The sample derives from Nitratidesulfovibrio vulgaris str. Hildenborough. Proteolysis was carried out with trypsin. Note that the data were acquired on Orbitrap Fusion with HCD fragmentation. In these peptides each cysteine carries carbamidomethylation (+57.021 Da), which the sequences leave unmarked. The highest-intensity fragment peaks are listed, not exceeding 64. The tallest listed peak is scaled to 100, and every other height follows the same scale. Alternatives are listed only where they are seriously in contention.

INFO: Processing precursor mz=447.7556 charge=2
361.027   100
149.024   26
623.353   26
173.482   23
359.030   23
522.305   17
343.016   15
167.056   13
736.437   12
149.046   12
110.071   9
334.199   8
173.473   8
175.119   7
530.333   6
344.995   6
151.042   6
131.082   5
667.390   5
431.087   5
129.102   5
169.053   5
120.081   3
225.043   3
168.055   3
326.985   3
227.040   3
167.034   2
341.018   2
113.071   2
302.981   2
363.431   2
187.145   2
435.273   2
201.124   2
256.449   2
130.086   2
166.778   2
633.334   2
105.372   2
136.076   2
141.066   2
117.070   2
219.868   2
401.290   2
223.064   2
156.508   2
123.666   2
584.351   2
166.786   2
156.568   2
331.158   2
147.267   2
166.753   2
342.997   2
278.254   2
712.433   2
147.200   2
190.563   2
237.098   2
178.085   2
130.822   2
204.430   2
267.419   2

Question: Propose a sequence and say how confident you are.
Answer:
1) GTLTSFLR (confidence 99%)

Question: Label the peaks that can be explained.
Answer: 175.119 is y1, 435.273 is y3, 522.305 is y4, 623.353 is y5, 736.437 is y6, 141.066 is b2-H2O, 131.082 is a2, 120.081 is imm(F)

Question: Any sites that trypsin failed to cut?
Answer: Missed cleavages: none.

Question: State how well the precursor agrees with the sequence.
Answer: The computed m/z is 447.7558; the error is therefore -0.5 ppm.

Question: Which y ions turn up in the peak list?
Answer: y1, y3, y4, y5 and y6.

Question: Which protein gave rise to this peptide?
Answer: Phenylalanine--tRNA ligase alpha subunit (pheS, Q728R9), residues 226 to 233.